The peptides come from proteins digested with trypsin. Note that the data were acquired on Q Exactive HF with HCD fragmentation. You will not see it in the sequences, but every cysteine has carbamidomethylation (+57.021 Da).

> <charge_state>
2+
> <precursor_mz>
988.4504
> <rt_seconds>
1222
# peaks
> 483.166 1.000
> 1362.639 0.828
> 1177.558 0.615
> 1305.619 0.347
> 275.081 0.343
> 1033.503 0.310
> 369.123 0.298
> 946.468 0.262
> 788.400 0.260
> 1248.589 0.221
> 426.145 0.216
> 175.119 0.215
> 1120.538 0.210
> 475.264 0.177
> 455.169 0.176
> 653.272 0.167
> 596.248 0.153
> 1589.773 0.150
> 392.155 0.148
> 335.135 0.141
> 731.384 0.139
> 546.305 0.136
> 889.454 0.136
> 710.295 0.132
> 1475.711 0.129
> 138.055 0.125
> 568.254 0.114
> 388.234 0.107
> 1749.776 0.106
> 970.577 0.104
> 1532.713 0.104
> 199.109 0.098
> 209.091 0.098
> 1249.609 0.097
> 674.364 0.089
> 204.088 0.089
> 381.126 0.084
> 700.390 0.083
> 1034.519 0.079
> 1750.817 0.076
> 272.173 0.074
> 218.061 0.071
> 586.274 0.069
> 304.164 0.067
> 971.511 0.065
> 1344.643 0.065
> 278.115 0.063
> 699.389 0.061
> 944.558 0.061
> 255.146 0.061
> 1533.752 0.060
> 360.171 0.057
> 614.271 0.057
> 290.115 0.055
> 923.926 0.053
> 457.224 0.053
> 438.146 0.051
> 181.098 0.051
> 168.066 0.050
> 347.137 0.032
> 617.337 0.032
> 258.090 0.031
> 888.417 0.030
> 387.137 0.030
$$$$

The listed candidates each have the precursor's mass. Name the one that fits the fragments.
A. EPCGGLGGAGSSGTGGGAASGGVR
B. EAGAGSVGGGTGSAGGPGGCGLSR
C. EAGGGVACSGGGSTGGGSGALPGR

Selected: A, EPCGGLGGAGSSGTGGGAASGGVR.

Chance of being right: 99%
Assignments:
| m/z | ion |
|---|---|
| 175.119 | y1 |
| 199.109 | a2 |
| 209.091 | b2-18 |
| 218.061 | CG internal |
| 258.090 | PC internal |
| 275.081 | CGG internal |
| 369.123 | b3-18 |
| 387.137 | b3 |
| 388.234 | y4 |
| 426.145 | b4-18 |
| 475.264 | y5 |
| 483.166 | b5-18 |
| 546.305 | y6 |
| 596.248 | b6-18 |
| 614.271 | b6 |
| 617.337 | y7 |
| 653.272 | b7-18 |
| 674.364 | y8 |
| 710.295 | b8-18 |
| 731.384 | y9 |
| 788.400 | y10 |
| 889.454 | y11 |
| 923.926 | y23(2+) |
| 946.468 | y12 |
| 1033.503 | y13 |
| 1120.538 | y14 |
| 1177.558 | y15 |
| 1248.589 | y16 |
| 1305.619 | y17 |
| 1344.643 | y18-18 |
| 1362.639 | y18 |
| 1475.711 | y19 |
| 1532.713 | y20 |
| 1589.773 | y21 |
| 1749.776 | y22 |